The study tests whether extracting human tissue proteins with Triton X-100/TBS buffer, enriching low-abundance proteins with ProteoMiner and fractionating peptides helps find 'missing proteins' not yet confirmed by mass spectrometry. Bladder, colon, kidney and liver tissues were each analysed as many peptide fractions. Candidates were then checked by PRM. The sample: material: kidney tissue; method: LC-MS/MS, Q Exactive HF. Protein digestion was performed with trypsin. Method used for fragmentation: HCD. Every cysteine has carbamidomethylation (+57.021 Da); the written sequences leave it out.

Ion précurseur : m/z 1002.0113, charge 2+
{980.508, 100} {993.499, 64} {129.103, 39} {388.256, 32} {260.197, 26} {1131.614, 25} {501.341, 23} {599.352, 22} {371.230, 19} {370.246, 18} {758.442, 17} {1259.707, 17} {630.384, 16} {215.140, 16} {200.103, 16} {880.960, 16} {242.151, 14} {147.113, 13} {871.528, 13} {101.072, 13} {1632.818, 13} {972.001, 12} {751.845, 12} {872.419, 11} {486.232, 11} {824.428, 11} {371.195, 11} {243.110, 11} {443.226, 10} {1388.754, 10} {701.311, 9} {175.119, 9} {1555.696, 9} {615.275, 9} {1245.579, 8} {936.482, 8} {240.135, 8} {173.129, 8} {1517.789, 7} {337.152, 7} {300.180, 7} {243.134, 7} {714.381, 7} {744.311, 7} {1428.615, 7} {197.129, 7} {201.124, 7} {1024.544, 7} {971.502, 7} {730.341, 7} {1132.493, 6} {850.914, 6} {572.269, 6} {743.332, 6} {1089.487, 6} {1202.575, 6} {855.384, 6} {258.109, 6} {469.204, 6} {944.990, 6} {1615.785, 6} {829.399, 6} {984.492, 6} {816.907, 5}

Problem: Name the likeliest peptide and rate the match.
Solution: (+43.01)-AQKDEEKMEIQEIQLK
Estimated confidence: very strong, 99%

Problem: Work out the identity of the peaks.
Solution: 993.499 -> precursor-NH3++; 129.103 -> y1-H2O; 388.256 -> y3; 260.197 -> y2; 1131.614 -> y9; 501.341 -> y4; 371.230 -> y3-NH3; 370.246 -> y3-H2O; 758.442 -> y6; 1259.707 -> y10; 630.384 -> y5; 215.140 -> int EI-CO; 880.960 -> y14++; 242.151 -> int IQ; 147.113 -> y1; 871.528 -> y7; 101.072 -> immonium Q; 1632.818 -> y13; 751.845 -> b12++; 872.419 -> b7; 486.232 -> b4; 371.195 -> int EIQ; 243.110 -> b2; 1388.754 -> y11; 615.275 -> b5; 1245.579 -> b10; 936.482 -> y15-NH3++; 1517.789 -> y12; 243.134 -> int EI; 744.311 -> b6; 1132.493 -> b9; 743.332 -> b12-NH3++; 855.384 -> b7-NH3; 258.109 -> int QE; 469.204 -> b4-NH3; 944.990 -> y15++; 816.907 -> y13++